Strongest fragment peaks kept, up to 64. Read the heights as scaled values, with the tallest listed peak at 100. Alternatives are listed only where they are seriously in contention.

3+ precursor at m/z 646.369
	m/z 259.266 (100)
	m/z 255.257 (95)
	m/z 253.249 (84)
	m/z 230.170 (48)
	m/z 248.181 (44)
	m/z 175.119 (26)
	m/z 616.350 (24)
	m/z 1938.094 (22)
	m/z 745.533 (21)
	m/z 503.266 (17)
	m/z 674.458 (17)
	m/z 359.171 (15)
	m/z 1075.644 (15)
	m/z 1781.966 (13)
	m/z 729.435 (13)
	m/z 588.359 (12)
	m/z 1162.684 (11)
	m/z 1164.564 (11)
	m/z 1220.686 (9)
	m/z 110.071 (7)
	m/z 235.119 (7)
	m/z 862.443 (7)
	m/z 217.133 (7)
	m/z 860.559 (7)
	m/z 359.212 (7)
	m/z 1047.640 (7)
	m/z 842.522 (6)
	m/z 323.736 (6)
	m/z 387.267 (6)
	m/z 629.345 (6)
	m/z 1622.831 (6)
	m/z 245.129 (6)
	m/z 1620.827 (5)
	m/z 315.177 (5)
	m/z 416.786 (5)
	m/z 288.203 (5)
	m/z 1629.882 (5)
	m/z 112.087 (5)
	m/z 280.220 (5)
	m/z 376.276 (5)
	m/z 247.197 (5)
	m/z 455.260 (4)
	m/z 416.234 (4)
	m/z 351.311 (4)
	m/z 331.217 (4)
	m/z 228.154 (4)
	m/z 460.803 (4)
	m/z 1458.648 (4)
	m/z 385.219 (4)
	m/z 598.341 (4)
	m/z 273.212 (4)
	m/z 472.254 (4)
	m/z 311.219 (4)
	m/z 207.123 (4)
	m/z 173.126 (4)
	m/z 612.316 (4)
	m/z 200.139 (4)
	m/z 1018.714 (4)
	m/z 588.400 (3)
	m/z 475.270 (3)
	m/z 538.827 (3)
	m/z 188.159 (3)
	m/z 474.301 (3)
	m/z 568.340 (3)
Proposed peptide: (+229.16)-K(+229.16)SVSSQSEPFNLR (confidence 99%)
Modifications: a TMT 6/10/11-plex tag on the N-terminus and a TMT 6/10/11-plex tag on K1
Formula: C79[13C]8H143N21[15N]2O26
Calculated mass: 1936.0784 Da
Share of listed intensity explained: 24%
Backbone bonds with an ion: 8 of 12
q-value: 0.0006
Protein: Cupin type-1 domain-containing protein (KIW84_050644, A0A9D4WHZ2)
Residues: 245-257
Taxon: Pisum sativum
Marked peaks:
Imm-R-NH3	112.09
y1	175.12
whole tag	230.17
y2	288.20
y5-NH3^2	315.18
y3-NH3	385.22
b3^2	387.27
b5^2	474.30
y5-NH3	629.35
b2	674.46
a3	745.53
b4	860.56
y7	862.44
b6	1075.64
b7	1162.68
y10	1164.56

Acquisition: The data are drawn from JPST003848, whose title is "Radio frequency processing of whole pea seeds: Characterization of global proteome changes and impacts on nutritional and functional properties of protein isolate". In terms of species, the sample is from Lathyrus oleraceus subsp. oleraceus. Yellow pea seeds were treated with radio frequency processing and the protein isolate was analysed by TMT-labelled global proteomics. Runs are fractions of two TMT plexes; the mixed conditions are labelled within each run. The digestion used trypsin. MS instrument: Q Exactive.